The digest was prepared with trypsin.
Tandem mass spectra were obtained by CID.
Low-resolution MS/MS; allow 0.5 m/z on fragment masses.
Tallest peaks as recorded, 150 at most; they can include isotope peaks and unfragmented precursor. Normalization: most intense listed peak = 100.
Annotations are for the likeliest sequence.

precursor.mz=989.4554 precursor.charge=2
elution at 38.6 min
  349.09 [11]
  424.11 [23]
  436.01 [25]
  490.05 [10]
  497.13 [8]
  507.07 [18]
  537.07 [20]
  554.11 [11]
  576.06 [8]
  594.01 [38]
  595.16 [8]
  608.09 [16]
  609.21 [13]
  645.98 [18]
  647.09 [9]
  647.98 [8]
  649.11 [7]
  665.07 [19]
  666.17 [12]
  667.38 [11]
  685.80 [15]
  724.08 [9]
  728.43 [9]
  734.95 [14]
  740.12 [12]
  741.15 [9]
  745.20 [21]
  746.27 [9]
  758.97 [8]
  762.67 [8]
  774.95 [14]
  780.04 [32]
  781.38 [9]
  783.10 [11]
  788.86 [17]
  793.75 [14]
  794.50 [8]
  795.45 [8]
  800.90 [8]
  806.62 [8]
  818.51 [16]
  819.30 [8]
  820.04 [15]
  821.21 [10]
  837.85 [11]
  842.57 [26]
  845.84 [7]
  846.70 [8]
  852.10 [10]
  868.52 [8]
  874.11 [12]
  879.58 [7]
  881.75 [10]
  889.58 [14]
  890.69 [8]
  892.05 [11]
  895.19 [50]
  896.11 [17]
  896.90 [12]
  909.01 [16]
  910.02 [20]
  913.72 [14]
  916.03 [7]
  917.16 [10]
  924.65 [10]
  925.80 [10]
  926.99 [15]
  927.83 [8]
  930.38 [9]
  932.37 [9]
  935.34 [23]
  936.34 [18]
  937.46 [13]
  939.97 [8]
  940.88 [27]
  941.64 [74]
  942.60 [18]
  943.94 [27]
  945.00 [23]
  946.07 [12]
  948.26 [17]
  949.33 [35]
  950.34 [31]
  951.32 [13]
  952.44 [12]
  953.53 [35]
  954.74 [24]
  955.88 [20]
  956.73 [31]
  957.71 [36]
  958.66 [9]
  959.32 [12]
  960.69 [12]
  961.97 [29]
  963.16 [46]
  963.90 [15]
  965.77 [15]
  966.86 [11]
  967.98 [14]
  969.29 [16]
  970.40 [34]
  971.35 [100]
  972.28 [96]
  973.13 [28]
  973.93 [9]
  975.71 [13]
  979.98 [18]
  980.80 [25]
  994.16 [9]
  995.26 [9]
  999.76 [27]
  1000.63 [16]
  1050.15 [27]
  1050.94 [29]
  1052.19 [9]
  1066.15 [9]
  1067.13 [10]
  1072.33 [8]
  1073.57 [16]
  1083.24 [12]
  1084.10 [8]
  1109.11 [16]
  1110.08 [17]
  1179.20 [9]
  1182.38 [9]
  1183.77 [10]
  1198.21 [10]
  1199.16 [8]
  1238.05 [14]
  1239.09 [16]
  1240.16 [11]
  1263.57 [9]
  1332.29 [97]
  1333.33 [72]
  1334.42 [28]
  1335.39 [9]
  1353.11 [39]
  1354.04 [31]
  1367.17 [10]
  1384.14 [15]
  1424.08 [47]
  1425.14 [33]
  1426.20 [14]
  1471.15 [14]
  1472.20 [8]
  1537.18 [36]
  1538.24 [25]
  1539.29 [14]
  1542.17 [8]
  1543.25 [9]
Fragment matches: y4 at 436.01, y5 +A at 507.07, y6 +S at 594.01, y7 +A at 665.07, y8 +D at 780.04, y9 +D at 895.19, y10 +V at 994.16, y11 +D at 1109.11, y12 +E at 1238.05, y13 +D at 1353.11, y14 +A at 1424.08, y15 +L at 1537.18, b6 at 554.11, b8 +AD at 740.12, b11 +EDV at 1083.24, b12 +D at 1198.21, y19-H2O++ at 916.03, b6-NH3 at 537.07, b7-NH3 at 608.09, b9-NH3 at 852.10, b11-NH3 at 1066.15, y6 isotope at 595.16, y9 isotope at 896.11, b11 isotope at 1084.10, b12 isotope at 1199.16, y13 isotope at 1354.04, y14 isotope at 1425.14, y15 isotope at 1538.24
Peptide candidates:
1. QAAAVLADEDVDDASASSSR	very high
Modifications: none
Share of listed intensity explained: 21%
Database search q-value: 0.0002
Precursor neutral mass: 1976.896 Da